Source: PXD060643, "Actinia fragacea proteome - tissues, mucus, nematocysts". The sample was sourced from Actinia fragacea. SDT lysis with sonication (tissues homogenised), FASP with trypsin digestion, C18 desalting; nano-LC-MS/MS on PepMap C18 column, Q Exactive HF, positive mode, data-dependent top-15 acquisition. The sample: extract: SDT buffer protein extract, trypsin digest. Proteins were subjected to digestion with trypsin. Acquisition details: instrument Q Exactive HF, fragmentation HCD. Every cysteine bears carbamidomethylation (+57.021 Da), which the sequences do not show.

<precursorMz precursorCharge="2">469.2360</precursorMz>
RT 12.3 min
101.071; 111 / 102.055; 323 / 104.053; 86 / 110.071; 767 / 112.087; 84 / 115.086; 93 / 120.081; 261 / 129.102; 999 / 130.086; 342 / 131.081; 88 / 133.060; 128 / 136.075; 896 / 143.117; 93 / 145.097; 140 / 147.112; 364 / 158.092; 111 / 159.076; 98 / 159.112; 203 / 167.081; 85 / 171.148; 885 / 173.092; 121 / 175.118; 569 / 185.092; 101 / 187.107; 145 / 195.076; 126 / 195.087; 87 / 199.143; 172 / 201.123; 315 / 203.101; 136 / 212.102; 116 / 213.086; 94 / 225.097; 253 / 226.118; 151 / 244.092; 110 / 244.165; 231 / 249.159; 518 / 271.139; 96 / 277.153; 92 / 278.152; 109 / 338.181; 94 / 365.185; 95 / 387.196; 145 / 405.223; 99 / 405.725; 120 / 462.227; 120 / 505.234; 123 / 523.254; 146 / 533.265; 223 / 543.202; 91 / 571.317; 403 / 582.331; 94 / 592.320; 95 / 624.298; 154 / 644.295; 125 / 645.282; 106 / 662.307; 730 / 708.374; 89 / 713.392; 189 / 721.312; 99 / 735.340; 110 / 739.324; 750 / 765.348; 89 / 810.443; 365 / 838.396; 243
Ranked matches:
- VVDTTGSMK - confident, 99%
Monoisotopic mass: 936.4586 Da; Mass error: -1.3 ppm; Matched intensity: 30%; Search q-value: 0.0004; Observed mass: 936.457 Da; Peptide ends: one end was not made by the enzyme; Stretches of unproven order: T5-G6
Ion assignments: 147.112 (y1), 278.152 (y2), 365.185 (y3), 523.254 (y5), 624.298 (y6), 739.324 (y7), 838.396 (y8), 199.143 (b2), 129.102 (y1-H2O), 130.086 (y1-NH3), 721.312 (y7-H2O), 171.148 (a2), 104.053 (imm. M)